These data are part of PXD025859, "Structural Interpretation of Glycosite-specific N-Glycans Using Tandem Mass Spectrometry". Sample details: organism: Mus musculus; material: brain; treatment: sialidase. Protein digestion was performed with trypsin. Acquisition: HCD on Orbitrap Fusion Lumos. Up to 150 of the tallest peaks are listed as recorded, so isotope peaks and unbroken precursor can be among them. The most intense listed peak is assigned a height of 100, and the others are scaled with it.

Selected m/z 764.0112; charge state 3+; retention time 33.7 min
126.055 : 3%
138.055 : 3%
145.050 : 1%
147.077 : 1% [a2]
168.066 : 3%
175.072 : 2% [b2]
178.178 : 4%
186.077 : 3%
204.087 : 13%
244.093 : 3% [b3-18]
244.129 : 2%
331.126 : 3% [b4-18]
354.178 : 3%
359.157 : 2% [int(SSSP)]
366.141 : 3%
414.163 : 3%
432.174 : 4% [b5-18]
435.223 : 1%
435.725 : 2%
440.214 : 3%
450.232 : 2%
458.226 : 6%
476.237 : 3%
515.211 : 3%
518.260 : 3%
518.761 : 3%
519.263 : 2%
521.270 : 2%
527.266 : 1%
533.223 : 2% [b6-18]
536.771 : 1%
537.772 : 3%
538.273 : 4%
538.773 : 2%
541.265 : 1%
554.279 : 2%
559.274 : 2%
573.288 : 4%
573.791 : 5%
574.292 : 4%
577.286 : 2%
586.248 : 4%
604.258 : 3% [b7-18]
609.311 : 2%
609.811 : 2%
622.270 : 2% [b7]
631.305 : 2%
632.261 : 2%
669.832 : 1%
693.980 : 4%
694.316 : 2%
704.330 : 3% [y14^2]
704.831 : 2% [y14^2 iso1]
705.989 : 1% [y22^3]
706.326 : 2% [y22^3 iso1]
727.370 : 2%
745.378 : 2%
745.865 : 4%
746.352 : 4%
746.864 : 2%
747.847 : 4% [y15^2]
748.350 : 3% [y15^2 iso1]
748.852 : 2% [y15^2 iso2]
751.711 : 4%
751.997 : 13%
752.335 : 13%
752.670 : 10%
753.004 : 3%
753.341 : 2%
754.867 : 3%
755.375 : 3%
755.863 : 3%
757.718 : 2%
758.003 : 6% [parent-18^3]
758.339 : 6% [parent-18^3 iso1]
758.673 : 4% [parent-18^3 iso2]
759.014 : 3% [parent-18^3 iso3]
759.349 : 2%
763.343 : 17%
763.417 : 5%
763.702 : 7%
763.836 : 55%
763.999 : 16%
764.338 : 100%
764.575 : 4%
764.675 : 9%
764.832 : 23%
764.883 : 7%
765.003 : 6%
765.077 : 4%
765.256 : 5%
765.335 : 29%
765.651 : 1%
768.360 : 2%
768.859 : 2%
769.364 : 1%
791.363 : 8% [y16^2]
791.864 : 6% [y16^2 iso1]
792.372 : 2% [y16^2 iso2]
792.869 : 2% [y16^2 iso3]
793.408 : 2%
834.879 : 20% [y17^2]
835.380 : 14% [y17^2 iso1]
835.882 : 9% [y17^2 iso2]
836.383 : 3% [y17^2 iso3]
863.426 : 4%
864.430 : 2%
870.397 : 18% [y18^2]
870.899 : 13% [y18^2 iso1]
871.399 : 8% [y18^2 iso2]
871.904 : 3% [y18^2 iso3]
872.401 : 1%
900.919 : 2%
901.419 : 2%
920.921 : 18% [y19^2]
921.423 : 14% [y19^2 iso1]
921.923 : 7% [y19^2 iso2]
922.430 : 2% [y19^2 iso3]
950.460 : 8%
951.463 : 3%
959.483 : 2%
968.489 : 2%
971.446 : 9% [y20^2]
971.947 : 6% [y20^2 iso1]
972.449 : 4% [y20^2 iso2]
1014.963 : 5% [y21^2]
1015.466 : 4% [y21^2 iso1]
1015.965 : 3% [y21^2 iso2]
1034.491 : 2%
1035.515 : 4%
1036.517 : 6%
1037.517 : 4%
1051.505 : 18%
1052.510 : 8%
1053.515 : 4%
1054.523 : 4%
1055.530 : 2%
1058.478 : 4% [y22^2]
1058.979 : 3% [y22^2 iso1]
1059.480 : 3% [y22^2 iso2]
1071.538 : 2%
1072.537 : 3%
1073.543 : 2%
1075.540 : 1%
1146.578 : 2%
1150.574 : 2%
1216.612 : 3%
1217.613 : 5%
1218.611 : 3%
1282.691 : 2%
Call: SSSSTTASSSPSTVVHSAHSEAAD - 90%
PTMs: none
Explained intensity: 30%
Cleavages seen: 9 of 23
Protein: MAP kinase-activating death domain protein (Madd, Q80U28)